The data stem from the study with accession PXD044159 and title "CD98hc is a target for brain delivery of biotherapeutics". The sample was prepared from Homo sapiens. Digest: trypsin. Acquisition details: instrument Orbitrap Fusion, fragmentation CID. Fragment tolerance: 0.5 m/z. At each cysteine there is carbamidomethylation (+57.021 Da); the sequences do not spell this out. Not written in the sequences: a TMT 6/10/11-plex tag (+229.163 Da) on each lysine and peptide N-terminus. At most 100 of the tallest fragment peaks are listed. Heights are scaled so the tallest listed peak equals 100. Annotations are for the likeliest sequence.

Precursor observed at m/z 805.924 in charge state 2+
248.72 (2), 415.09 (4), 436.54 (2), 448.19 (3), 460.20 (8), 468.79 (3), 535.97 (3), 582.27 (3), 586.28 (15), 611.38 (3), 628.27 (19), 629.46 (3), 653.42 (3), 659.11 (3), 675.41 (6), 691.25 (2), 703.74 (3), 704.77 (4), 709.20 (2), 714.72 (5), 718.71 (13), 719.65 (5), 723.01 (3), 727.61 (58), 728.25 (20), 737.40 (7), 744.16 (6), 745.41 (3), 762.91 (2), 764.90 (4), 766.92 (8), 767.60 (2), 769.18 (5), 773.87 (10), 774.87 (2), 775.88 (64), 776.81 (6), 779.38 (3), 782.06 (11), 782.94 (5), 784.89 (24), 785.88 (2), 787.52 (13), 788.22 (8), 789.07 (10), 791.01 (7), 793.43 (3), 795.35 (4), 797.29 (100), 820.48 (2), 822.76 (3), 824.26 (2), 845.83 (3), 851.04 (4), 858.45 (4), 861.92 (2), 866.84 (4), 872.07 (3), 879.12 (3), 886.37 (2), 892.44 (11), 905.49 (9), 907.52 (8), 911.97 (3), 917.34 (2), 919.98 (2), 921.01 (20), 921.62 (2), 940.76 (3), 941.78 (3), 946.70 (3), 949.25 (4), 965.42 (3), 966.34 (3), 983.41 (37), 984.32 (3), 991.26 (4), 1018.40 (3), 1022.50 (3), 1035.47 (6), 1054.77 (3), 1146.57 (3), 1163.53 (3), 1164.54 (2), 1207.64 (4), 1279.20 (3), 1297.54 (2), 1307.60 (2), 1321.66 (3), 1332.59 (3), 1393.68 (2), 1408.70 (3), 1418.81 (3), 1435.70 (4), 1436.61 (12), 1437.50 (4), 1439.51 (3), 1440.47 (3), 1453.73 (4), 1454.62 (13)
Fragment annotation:
- y3, 448.19
- y6, 886.37
- y7, 983.41
- b2, 415.09
- b4, 628.27
- b7, 1035.47
- b8, 1163.53
- b10, 1436.61
- b10++, 718.71
- y7-H2O, 965.42
- y10-NH3, 1307.60
- b4-NH3, 611.38
- b7-NH3, 1018.40
- b8-NH3, 1146.57
- b9-NH3, 1332.59
- parent-H2O++, 797.29
- b4 13C, 629.46
- y7 13C, 984.32
- b8 13C, 1164.54
- b10 13C, 1437.50
Rank 1: GQGRPFYQWSR
Confidence in the match: 99%
Runners-up: n/a
PTMs: only the fixed ones
Chemical formula: C71[13C]4H108N21[15N]O18
Monoisotopic mass: 1609.8316 Da
Cleavages seen: 6 of 10
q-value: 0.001
Protein match: Ras-interacting protein 1 (RASIP1, Q5U651)
Residues: 791-801
Species: Homo sapiens
Neutral mass: 1609.833 Da
Residues the ladder does not order: G1-Q2, G3-R4, F6-Y7, W9-S10